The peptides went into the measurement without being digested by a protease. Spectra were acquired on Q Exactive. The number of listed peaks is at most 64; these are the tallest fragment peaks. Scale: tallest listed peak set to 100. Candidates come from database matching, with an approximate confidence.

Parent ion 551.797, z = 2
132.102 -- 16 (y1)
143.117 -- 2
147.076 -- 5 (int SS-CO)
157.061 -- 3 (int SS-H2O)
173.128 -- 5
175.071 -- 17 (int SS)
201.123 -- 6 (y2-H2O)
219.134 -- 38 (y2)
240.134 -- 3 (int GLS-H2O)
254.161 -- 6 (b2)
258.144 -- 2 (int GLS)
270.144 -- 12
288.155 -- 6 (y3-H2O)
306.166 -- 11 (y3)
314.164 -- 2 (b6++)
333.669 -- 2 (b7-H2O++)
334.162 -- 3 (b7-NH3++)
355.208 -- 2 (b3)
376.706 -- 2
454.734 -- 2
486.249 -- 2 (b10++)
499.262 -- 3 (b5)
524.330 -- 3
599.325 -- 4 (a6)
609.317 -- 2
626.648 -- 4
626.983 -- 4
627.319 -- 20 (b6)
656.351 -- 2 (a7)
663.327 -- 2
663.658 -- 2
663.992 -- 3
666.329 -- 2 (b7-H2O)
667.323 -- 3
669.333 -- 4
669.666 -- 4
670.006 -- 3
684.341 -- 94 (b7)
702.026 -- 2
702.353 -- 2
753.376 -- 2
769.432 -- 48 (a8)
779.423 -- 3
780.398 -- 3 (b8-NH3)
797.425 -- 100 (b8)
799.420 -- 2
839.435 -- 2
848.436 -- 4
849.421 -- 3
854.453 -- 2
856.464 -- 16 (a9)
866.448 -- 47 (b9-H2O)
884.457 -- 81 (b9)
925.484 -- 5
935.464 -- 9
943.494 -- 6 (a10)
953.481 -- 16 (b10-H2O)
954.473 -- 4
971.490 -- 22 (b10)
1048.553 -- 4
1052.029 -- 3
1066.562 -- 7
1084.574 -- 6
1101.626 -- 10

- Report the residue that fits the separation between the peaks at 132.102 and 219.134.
  Gap of 87.032 observed, consistent with residue mass 87.032 for serine (S).

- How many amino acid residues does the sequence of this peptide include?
  Number of residues: 11.

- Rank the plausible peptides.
  RPTGSQGLSSL [99%]

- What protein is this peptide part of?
  Large ribosomal subunit protein uL4m (MRPL4, Q9BYD3), residues 14 to 24.

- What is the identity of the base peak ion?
  Identity of m/z 797.425: b8 - the first 8 residues (RPTGSQGL), charge 1+.

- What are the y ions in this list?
  y1, y2 and y3.